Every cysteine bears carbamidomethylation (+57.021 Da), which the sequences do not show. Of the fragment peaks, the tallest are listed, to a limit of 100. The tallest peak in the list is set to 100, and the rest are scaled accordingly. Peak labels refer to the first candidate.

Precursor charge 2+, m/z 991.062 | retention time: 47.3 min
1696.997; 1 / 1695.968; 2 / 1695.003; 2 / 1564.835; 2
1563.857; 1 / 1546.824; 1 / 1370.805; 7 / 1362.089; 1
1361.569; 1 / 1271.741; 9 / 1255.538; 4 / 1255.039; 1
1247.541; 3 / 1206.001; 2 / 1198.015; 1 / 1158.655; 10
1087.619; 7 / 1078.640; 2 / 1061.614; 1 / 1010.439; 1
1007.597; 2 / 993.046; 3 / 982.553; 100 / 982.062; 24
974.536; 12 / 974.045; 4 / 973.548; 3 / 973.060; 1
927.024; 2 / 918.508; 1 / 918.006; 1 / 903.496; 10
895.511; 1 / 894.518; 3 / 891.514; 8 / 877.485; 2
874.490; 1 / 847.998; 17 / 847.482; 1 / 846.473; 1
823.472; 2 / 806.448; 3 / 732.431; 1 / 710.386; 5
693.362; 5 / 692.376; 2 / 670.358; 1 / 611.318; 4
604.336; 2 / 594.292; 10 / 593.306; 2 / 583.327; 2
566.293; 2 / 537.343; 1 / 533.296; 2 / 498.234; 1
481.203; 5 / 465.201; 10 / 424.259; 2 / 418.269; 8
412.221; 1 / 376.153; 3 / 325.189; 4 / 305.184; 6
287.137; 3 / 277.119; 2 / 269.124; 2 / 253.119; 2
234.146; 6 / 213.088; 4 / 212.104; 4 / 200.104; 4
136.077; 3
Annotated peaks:
- 234.15: y2
- 305.18: y3
- 418.27: y4
- 533.30: y5
- 604.34: y6
- 732.43: y7
- 846.47: y8
- 903.50: y9
- 974.54: y10
- 1087.62: y11
- 1158.66: y12
- 1271.74: y13
- 1370.81: y14
- 1695.00: y17
- 848.00: y17 2+
- 891.51: y18 2+
- 200.10: b2
- 287.14: b3
- 498.23: b5
- 611.32: b6
- 710.39: b7
- 823.47: b8
- 894.52: b9
- 1007.60: b10
- 1078.64: b11
- 1563.86: b16
- 874.49: b18 2+
- 918.01: b19 2+
- 269.12: b3-H2O
- 481.20: b5-NH3
- 593.31: b6-H2O
- 594.29: b6-NH3
- 692.38: b7-H2O
- 693.36: b7-NH3
- 806.45: b8-NH3
- 877.49: b9-NH3
- 1061.61: b11-NH3
- 1546.82: b16-NH3
- 583.33: a6
- 982.06: precursor-H2O 2+
- 982.55: precursor-NH3 2+
- 212.10: PN internal
- 325.19: PNI internal
- 412.22: SPNI internal
- 424.26: PNIV internal
- 537.34: PNIVI internal
- 847.48: y8 isotope
- 918.51: b19 2+ isotope
Candidates, best first: {"QASPNIVIALAGNKADLASK": "99%"}
Molecular formula: C86H149N25O28 | Calculated monoisotopic mass: 1980.1004 Da | Share of listed intensity explained: 83% | Order not fixed by the main ion series: Q1-A2, P4-N5

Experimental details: Taxon: Homo sapiens. The proteins underwent trypsin digestion. Precursor fragmentation: HCD.